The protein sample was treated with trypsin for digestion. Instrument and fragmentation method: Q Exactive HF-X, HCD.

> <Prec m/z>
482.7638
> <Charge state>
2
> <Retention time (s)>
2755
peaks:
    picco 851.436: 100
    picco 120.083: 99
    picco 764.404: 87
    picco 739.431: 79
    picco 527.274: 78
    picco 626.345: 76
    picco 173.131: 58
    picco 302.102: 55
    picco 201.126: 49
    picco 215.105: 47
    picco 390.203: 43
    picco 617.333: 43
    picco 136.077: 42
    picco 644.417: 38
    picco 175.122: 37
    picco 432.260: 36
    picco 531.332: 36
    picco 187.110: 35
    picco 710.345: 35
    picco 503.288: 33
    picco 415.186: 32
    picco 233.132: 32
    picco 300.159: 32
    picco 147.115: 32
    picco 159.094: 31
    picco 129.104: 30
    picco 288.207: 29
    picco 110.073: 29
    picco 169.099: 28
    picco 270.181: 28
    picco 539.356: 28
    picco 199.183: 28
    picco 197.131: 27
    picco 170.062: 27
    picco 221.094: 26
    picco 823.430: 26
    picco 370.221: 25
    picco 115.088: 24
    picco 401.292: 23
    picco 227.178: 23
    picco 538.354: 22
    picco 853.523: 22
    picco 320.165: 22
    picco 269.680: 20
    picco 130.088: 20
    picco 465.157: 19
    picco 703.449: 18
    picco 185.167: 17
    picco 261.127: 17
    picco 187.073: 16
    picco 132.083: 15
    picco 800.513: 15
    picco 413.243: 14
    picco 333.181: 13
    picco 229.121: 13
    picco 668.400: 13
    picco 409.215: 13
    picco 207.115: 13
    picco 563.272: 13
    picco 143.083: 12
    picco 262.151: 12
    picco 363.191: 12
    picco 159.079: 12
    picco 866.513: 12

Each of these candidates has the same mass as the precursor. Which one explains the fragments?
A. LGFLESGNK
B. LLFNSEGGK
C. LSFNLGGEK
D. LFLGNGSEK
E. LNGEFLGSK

C
Looking at matched b and y ions, we get 2 for A, 4 for B, 8 for C, 3 for D and 2 for E.

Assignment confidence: 0.99
Fragment matches:
F immonium	120.08
y1-H2O	129.10
y1-NH3	130.09
y1	147.12
a2	173.13
b2	201.13
y3	333.18
y4	390.20
y5	503.29
y6	617.33
y7	764.40
y8	851.44